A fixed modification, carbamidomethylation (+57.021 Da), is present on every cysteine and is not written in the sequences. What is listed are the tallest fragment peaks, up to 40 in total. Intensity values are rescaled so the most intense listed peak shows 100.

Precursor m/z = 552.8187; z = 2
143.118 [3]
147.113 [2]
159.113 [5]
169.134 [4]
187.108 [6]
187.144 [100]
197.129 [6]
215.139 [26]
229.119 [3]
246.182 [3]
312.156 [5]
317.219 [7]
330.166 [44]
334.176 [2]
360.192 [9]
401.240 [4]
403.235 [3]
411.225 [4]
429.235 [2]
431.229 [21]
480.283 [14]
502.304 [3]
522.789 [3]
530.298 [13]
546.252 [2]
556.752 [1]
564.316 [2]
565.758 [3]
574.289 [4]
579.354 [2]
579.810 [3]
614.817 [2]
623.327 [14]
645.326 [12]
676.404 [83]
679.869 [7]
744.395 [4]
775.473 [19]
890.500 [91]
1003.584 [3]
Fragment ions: 147.11: y1; 187.14: a2; 197.13: b2-H2O; 215.14: b2; 229.12: LD internal; 246.18: y2; 312.16: b3-H2O; 317.22: y3; 330.17: b3; 334.18: VYA internal; 360.19: PVY internal; 401.24: a4; 411.23: b4-H2O; 429.24: b4; 431.23: PVYA internal; 480.28: y4; 530.30: PVYAV internal; 579.35: y5; 676.40: y6; 775.47: y7; 890.50: y8; 1003.58: y9
Possible identities:
  TLDVPVYAVK (near certain, 99%)
Chemical formula: C52H85N11O15
Explained intensity: 85%
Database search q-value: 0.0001
Source protein: Coatomer subunit alpha (LOC113495443, A0A7E5VNQ1)
Protein positions: 571-580
Protein's organism: Trichoplusia ni
Observed mass: 1103.623 Da

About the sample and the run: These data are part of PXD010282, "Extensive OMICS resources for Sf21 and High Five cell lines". The study covers Spodoptera frugiperda and Trichoplusia ni. Experimental condition: strain: High Five; material: cells; extract: tryptic peptides, high pH reversed-phase prefractionated; method: MaxQuant Andromeda peak list, HCD FTMS. The digest was prepared with trypsin. The peak lists were processed by MaxQuant, which moves fragments of known charge to their 1+ m/z.